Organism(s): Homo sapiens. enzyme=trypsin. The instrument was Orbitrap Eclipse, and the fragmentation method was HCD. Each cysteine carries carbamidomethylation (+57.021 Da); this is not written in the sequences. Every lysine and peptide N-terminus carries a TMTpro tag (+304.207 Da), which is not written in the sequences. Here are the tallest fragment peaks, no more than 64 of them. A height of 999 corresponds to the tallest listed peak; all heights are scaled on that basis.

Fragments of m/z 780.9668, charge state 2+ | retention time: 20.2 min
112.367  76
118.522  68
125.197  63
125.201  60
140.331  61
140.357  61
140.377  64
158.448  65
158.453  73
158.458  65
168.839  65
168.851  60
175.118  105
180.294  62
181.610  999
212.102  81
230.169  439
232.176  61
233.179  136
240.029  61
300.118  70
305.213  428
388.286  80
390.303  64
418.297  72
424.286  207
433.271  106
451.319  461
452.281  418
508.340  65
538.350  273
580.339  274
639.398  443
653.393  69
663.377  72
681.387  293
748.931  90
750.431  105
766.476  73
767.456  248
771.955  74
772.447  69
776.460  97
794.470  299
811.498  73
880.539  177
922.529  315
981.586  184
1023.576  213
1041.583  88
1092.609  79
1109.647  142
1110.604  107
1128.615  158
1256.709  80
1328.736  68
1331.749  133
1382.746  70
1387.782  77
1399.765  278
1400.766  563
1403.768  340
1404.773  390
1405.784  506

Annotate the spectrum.
y(1) (451.32), y(2) (538.35), y(3) (639.40), y(4) (767.46), y(5) (880.54), y(6) (981.59), y(7) (1109.65), b(1) (452.28), b(2) (580.34), b(3) (681.39), b(4) (794.47), b(5) (922.53), b(6) (1023.58), b(7) (1110.60), y(4)-NH3 (750.43), b(3)-H2O (663.38), b(4)-H2O (776.46), a(1) (424.29), a(3) (653.39), a(4) (766.48), prec-H2O 2+ (771.96), prec-NH3 2+ (772.45), intact tag (305.21)

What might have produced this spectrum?
1. FQTLQTSK (0.99)

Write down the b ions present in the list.
b1, b2, b3, b4, b5, b6 and b7.

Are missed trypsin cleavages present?
None.